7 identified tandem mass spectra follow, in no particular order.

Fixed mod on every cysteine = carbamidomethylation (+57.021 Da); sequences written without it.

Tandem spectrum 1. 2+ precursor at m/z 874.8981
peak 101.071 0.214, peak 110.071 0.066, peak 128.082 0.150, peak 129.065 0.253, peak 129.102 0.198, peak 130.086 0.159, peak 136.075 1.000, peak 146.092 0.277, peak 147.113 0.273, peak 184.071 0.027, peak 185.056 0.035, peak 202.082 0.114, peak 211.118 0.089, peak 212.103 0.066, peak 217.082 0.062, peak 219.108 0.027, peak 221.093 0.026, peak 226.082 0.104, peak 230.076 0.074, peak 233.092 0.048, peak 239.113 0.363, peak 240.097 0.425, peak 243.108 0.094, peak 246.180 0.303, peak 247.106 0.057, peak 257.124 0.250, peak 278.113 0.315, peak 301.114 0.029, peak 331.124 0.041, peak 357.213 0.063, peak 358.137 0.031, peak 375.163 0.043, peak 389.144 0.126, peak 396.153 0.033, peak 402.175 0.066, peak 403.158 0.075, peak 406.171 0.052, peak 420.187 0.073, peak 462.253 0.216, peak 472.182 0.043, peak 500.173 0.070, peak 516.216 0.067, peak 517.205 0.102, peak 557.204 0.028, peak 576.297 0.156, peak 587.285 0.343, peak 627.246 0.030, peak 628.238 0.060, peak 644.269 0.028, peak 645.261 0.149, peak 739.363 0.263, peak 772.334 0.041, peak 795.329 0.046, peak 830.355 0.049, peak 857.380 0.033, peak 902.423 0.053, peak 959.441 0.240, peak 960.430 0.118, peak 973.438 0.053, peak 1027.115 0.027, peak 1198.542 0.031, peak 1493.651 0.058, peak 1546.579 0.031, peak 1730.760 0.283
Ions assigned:
101.071  a1
129.102  y1-H2O
130.086  y1-NH3
136.075  Imm-Y
147.113  y1
184.071  NS-H2O internal
202.082  NS internal
217.082  SE internal
221.093  GY internal
239.113  b2-H2O
240.097  b2-NH3
243.108  NQ internal
246.180  y2
257.124  b2
278.113  YN internal
331.124  NSE internal
357.213  y3-H2O
402.175  b3-H2O
403.158  b3-NH3
406.171  QYN internal
420.187  b3
462.253  y4
516.216  b4-H2O
517.205  b4-NH3
576.297  y5
645.261  b5-NH3
739.363  y6
772.334  b6-H2O
902.423  y7
959.441  y8
1198.542  y10-NH3
Putative peptide: QQYNQQGYYNSEVK (0.99)
Elemental formula: C76H109N21O27
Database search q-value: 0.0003

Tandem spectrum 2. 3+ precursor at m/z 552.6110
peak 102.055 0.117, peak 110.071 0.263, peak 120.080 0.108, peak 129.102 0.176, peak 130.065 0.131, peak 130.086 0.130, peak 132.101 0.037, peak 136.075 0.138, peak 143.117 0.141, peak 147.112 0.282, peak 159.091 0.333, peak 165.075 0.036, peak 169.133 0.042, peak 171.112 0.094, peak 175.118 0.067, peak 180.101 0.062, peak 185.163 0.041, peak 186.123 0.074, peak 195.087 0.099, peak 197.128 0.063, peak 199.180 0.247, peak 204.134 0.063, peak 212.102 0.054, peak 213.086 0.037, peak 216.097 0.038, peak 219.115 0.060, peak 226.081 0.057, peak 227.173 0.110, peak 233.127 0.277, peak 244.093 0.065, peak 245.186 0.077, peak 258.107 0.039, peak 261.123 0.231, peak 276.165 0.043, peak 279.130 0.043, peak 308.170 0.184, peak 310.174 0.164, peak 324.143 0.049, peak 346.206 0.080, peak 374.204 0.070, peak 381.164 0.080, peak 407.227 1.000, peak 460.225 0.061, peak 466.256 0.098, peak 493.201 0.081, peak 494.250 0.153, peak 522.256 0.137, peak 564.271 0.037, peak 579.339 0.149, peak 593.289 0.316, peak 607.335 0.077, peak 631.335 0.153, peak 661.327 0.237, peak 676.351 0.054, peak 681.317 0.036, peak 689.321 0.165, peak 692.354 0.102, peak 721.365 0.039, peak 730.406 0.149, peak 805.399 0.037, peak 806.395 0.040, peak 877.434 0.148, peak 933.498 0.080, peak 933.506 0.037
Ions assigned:
102.055  Imm-E
110.071  Imm-H
129.102  y1-H2O
130.086  y1-NH3
136.075  Imm-Y
143.117  a2
147.112  y1
159.091  Imm-W
171.112  b2
195.087  GH internal
213.086  DP internal
216.097  NE-CO internal
226.081  NE-H2O internal
233.127  PY-CO internal
244.093  NE internal
261.123  PY internal
308.170  b3
310.174  y2
324.143  HW internal
381.164  GHW internal
407.227  y3
466.256  a4
494.250  b4
522.256  y4
579.339  a5
593.289  y5
607.335  b5
692.354  y6
721.365  b6
806.395  y7
Putative peptide: IGHWINENVADPYK (0.99)
Elemental formula: C76H110N20O22
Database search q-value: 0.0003

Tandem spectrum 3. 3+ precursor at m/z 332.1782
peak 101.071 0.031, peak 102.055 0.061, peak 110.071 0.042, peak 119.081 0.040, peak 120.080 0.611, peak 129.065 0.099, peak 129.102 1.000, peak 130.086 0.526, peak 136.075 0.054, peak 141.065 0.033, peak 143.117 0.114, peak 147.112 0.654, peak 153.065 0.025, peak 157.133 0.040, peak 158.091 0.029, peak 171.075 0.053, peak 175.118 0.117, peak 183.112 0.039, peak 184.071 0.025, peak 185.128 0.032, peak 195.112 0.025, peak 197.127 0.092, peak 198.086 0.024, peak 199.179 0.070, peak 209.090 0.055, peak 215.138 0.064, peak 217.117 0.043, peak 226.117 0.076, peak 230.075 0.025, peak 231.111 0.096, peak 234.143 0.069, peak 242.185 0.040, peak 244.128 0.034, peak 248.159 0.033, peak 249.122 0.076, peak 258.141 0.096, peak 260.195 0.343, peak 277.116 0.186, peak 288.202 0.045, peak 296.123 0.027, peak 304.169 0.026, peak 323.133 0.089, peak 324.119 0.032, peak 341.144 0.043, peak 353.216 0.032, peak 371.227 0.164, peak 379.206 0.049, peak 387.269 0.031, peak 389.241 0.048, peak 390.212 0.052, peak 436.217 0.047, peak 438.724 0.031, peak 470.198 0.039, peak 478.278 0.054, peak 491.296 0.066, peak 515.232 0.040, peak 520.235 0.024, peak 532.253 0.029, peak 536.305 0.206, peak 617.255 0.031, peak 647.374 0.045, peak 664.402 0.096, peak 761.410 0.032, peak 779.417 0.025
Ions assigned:
102.055  Imm-E
120.080  Imm-F
129.102  y1-H2O
130.086  y1-NH3
147.112  y1
198.086  b2-H2O
230.075  ND internal
242.185  y2-H2O
244.128  DK internal
249.122  FE-CO internal
260.195  y2
277.116  FE internal
371.227  y3-H2O
389.241  y3
390.212  y6^2+
438.724  y7-NH3^2+
520.235  DKFE internal
536.305  y4
647.374  y5-NH3
664.402  y5
761.410  y6-H2O
779.417  y6
Putative peptide: TNDKFEIK (0.99)
Elemental formula: C44H71N11O15
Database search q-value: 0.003

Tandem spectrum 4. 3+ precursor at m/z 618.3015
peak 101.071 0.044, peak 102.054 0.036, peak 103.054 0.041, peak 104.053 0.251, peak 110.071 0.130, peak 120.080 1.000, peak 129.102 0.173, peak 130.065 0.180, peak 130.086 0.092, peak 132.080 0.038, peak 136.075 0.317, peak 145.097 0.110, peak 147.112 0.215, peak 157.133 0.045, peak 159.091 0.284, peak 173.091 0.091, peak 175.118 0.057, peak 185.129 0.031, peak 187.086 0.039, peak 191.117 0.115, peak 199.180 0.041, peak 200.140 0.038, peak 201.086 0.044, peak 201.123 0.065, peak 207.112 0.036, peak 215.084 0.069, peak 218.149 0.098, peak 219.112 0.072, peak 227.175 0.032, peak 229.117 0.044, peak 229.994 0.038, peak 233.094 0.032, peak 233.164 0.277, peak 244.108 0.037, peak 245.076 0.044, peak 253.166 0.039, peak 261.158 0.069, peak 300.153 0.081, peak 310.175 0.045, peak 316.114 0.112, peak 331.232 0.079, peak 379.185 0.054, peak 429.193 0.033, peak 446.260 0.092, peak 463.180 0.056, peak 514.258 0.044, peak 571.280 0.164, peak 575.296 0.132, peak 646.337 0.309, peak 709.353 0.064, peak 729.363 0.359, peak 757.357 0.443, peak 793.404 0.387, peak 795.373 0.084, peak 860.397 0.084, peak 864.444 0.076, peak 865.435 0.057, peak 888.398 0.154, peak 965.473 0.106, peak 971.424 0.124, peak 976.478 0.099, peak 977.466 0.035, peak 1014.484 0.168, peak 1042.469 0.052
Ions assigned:
102.054  Imm-E
104.053  Imm-M
120.080  Imm-F
129.102  y1-H2O
130.086  y1-NH3
145.097  TA-CO internal
147.112  y1
157.133  LA-CO internal
159.091  Imm-W
173.091  TA internal
185.129  LA internal
191.117  AF-CO internal
200.140  y2-H2O
201.086  AE internal
201.123  y2-NH3
215.084  MT-H2O internal
218.149  y2
219.112  AF internal
229.117  DL internal
233.094  MT internal
244.108  GW internal
245.076  DE internal
253.166  b2-NH3
300.153  DLA internal
316.114  AED internal
331.232  y3
379.185  b6^2+
429.193  AEDL internal
446.260  y4
463.180  FAED internal
514.258  b4
571.280  b5
575.296  y5
646.337  y6
729.363  a6
757.357  b6
793.404  y7
864.444  y8
888.398  b7
971.424  b8-H2O
1042.469  b9-H2O
Putative peptide: LRDEGWMTAFAEDLAK (0.99)
Elemental formula: C82H125N21O26S
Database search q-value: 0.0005

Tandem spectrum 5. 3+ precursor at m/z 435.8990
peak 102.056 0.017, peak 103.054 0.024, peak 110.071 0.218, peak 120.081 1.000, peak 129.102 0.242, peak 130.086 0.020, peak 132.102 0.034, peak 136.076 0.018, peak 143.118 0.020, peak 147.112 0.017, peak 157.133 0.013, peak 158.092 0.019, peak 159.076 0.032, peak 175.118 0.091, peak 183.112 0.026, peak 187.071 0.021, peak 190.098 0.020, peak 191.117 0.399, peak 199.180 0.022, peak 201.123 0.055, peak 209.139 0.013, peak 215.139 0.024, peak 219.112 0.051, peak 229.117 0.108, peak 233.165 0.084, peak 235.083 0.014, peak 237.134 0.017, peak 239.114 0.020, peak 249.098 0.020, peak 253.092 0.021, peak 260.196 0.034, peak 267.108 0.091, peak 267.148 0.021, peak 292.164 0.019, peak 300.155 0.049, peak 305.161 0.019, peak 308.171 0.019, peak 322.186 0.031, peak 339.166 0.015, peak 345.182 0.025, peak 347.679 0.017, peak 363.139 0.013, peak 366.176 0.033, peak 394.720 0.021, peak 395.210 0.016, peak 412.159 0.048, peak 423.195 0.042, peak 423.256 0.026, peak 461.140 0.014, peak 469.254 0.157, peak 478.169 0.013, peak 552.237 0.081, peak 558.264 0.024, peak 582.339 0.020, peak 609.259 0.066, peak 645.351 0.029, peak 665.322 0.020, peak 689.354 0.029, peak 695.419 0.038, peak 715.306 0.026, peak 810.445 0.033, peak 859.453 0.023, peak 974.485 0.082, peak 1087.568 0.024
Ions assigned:
102.056  Imm-E
110.071  Imm-H
120.081  Imm-F
132.102  y1
136.076  Imm-Y
159.076  DA-CO internal
187.071  DA internal
191.117  a2
201.123  ID-CO internal
209.139  VH-CO internal
219.112  b2
229.117  ID internal
237.134  VH internal
239.114  HE-CO internal
249.098  HE-H2O internal
260.196  y2
267.108  HE internal
292.164  YK internal
300.155  IDA internal
308.171  AVH internal
345.182  y5^2+
366.176  VHE internal
394.720  y6^2+
423.195  DAVH internal
423.256  y3
558.264  HEYK internal
689.354  y5
859.453  y7
974.485  y8
1087.568  y9
Putative peptide: AFIDAVHEYKL (0.99)
Elemental formula: C62H92N14O17
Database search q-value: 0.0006

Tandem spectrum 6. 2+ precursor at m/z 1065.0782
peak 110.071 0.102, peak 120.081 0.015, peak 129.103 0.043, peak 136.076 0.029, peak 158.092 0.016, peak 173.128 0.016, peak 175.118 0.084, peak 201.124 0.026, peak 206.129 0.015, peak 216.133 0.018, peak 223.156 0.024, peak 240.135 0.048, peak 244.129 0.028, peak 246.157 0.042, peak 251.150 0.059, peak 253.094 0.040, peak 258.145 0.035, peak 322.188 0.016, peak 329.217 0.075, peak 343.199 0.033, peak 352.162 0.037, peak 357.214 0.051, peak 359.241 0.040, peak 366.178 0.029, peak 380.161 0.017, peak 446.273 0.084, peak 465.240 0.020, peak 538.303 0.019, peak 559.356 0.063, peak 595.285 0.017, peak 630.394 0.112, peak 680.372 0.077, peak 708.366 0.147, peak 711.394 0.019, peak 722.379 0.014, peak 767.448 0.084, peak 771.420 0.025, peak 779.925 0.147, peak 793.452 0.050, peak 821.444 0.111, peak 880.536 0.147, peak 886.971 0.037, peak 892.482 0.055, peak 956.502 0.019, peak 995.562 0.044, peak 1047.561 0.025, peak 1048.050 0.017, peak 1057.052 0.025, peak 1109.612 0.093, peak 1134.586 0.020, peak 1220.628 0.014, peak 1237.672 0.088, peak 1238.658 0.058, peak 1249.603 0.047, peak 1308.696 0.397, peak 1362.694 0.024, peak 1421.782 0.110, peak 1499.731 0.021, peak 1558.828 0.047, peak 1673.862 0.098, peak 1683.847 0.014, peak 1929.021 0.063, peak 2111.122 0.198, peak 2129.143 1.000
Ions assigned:
110.071  Imm-H
158.092  y1-NH3
173.128  a2
175.118  y1
201.124  b2
223.156  HL-CO internal
240.135  b3-H2O
244.129  SGV internal
246.157  y2
251.150  HL internal
253.094  DH internal
258.145  b3
322.188  HLA internal
329.217  a4
343.199  SGVV internal
352.162  VDH internal
357.214  b4
359.241  y3
366.178  DHL internal
446.273  y4
559.356  y5
630.394  y6
680.372  a7
708.366  b7
711.394  y13^2+
767.448  y7
771.420  y14-NH3^2+
779.925  y14^2+
793.452  a8
821.444  b8
880.536  y8
886.971  y16^2+
892.482  b9
956.502  y18-NH3^2+
995.562  y9
1109.612  y10
1134.586  b11
1220.628  y11-NH3
1237.672  y11
1249.603  b12
1308.696  y12
1362.694  b13
1421.782  y13
1499.731  b14
1558.828  y14
1673.862  y15
1929.021  y18
2129.143  precursor
Putative peptide: LSGVVDHLAQNDLHALSLAR (0.99)
Elemental formula: C92H153N29O29
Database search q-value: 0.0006

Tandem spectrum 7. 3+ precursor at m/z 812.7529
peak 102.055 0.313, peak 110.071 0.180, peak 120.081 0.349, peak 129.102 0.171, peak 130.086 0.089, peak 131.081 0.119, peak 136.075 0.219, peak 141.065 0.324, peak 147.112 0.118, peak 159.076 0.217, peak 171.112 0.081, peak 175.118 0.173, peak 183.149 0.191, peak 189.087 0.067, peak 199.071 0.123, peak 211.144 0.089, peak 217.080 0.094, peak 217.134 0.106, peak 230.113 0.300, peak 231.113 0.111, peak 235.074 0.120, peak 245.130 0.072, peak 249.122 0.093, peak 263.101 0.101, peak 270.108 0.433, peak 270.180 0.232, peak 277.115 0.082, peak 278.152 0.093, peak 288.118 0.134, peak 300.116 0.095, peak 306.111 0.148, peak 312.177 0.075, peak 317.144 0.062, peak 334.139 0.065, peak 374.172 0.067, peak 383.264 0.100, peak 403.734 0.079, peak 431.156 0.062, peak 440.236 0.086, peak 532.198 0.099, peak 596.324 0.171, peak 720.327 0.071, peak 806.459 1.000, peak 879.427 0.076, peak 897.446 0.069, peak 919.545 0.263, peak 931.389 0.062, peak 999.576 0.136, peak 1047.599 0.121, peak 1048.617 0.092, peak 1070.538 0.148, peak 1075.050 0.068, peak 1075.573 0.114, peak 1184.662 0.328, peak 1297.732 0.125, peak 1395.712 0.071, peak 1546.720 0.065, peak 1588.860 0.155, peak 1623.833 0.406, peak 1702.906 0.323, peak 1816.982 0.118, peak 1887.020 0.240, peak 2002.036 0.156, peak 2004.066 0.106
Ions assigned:
102.055  Imm-E
110.071  Imm-H
120.081  Imm-F
131.081  a2
136.075  Imm-Y
141.065  b2-H2O
159.076  b2
171.112  IG internal
175.118  y1
183.149  LP-CO internal
189.087  SE-CO internal
199.071  SE-H2O internal
211.144  LP internal
217.080  SE internal
249.122  EF-CO internal
263.101  FD internal
270.108  b3-H2O
270.180  IGV internal
277.115  EF internal
288.118  b3
312.177  y2
334.139  FDA internal
403.734  y7^2+
440.236  y3
532.198  b5-H2O
596.324  y5
806.459  y7
919.545  y8
1047.599  y9
1184.662  y10
1297.732  y11
1588.860  y13
1702.906  y14
1887.020  y16
2002.036  y17
Putative peptide: ASEFDALNYQLHQLPIGVQHR (0.99)
Elemental formula: C109H166N32O32
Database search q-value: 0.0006

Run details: Proteolytic enzyme: trypsin. The instrument in this experiment was Q Exactive. Fragment peaks have been charge-reduced to 1+ wherever their charge could be determined.